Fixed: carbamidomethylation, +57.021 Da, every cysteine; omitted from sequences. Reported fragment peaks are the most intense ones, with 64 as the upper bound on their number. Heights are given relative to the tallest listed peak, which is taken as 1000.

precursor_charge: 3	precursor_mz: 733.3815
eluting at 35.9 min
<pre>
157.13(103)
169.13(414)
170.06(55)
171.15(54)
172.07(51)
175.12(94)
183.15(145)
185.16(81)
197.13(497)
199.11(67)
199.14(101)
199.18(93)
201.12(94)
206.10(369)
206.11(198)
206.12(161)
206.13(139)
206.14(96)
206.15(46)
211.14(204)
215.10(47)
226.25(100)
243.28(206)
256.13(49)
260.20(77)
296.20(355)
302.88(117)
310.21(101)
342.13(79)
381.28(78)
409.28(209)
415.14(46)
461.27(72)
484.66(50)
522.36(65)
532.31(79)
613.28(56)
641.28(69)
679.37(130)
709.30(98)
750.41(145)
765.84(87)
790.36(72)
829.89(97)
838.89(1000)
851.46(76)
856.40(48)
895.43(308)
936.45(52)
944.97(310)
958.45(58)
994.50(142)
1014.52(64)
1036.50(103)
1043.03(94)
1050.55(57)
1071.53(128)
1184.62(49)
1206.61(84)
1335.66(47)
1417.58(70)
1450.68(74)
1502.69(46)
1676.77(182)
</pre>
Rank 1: IPVVLPEDEGIYTAFASNIK, carrying a sodium ion in place of a proton (+21.982 Da) at an undetermined site
Reliability: 0.90
Observed mass: 2197.123 Da
Interpreted peaks:
| m/z | ion |
|---|---|
| 169.13 | int(PV-CO) |
| 171.15 | int(VV-CO) |
| 183.15 | a2 |
| 197.13 | int(PV) |
| 199.14 | int(VV) |
| 211.14 | b2 |
| 260.20 | y2 |
| 296.20 | int(PVV) |
| 310.21 | b3 |
| 342.13 | int(PED) |
| 381.28 | a4 |
| 409.28 | b4 |
| 461.27 | y4 |
| 522.36 | b5 |
| 532.31 | y5 |
| 679.37 | y6 |
| 750.41 | y7 |
| 790.36 | y14++ |
| 829.89 | y15-H2O++ |
| 838.89 | y15++ |
| 851.46 | y8 |
| 895.43 | y16++ |
| 936.45 | y17-NH3++ |
| 944.97 | y17++ |
| 994.50 | y18++ |
| 1043.03 | y19++ |
| 1071.53 | b10 |
| 1184.62 | b11 |
| 1335.66 | y12 |
| 1450.68 | y13 |
| 1676.77 | y15 |

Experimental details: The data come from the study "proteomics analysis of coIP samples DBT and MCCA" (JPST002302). Species of origin: Mus musculus. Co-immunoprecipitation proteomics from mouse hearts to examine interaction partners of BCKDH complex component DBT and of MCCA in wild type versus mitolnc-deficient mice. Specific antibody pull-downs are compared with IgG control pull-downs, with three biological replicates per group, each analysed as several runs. Sample details: genotype: wild type; treatment: anti-MCCA antibody pull-down. Proteins were proteolysed with trypsin. The instrument in this experiment was Q Exactive; ions were fragmented by HCD.